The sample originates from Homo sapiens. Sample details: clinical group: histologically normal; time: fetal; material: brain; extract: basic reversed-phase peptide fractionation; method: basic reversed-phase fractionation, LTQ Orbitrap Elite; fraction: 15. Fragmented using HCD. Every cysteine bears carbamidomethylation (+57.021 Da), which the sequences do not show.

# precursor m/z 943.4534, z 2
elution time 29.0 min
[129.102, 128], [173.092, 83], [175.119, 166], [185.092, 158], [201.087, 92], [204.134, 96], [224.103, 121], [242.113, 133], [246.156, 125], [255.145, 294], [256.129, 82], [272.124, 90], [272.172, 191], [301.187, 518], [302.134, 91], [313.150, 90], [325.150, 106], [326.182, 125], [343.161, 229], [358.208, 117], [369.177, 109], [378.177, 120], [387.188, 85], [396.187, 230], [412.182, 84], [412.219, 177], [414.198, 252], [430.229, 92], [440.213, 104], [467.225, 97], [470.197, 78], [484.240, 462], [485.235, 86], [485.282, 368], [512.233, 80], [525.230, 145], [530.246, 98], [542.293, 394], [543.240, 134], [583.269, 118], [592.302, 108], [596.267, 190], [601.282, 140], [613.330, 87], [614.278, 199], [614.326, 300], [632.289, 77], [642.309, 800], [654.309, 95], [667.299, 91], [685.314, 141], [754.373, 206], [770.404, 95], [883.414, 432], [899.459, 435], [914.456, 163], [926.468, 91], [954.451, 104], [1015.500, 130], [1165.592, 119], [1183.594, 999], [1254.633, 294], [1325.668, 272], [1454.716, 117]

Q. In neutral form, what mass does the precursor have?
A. 1884.892 Da [(m/z − 1.00728) × 2].

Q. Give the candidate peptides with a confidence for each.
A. GTTTAEAAPATGSKPDEPGK, 90%

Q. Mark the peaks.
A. 129.102 (y1-H2O), 173.092 (int(TA)), 201.087 (int(AE)), 204.134 (y2), 242.113 (b3-H2O), 272.124 (int(AEA)), 301.187 (y3), 302.134 (int(TAE)), 343.161 (b4-H2O), 369.177 (int(EAAP)), 412.219 (y4-H2O), 414.198 (b5-H2O), 430.229 (y4), 542.293 (int(PATGSK)), 543.240 (b6-H2O), 592.302 (y12++), 614.278 (b7-H2O), 632.289 (b7), 642.309 (y6), 685.314 (b8-H2O), 754.373 (y16-H2O++), 770.404 (y7), 914.456 (y9), 954.451 (b11-H2O), 1015.500 (y10), 1165.592 (y12-H2O), 1183.594 (y12), 1254.633 (y13), 1325.668 (y14), 1454.716 (y15)

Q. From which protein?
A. Neuromodulin (GAP43, P17677), residues 84 to 103.

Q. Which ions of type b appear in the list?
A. b7.